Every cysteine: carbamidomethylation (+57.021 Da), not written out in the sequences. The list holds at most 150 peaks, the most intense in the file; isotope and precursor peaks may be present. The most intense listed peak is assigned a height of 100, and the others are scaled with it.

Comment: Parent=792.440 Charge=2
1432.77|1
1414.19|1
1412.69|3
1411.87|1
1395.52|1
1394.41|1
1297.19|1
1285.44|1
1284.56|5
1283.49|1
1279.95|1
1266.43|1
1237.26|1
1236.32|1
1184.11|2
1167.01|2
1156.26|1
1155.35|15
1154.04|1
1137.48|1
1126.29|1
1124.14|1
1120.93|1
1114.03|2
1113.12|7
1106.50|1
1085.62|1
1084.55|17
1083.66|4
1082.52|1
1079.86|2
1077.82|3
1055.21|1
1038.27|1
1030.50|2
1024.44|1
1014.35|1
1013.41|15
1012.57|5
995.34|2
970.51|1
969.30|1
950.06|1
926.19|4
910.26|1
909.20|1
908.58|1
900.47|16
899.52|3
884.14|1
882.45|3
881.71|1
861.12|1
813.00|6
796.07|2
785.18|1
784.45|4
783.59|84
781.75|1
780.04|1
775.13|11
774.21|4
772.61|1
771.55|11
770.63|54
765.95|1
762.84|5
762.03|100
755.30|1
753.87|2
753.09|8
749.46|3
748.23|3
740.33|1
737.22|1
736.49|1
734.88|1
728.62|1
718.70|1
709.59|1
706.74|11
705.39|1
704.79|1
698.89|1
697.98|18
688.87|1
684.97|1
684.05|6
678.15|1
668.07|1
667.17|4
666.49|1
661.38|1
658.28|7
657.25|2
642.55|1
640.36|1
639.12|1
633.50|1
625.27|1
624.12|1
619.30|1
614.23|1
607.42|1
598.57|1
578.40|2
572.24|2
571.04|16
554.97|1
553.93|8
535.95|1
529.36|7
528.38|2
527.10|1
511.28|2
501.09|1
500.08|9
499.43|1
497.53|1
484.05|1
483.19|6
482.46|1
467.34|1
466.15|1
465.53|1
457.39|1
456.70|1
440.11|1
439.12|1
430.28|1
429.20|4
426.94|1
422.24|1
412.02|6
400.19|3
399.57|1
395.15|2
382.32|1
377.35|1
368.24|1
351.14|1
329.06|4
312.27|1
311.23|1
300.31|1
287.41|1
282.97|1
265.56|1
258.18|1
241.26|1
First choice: SIEELDNVLASIFK(+6.02) (low, 45%)
Observed mass: 1582.865 Da
Matched peaks:
- y4-NH3, 483.19
- y4-NH3 13C, 484.05
- y4, 500.08
- y4 13C, 501.09
- y5, 571.04
- b8-H2O, 882.45
- b8, 900.47
- y9, 1012.57
- b9, 1013.41
- b9 13C, 1014.35
- b10, 1084.55
- b10 13C, 1085.62
- b12, 1284.56
- b12 13C, 1285.44

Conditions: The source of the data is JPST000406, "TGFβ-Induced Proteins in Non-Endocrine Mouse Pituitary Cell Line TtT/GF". Derived from Mus musculus. Conditions of this sample: strain: TtT/GF; material: cultured cells; silac mix: vehicle (light) and TGFβ (heavy); fraction: fraction 2. Digest: trypsin. MS used: LTQ Orbitrap. Fragments were measured at unit resolution, so match them within 0.5 m/z.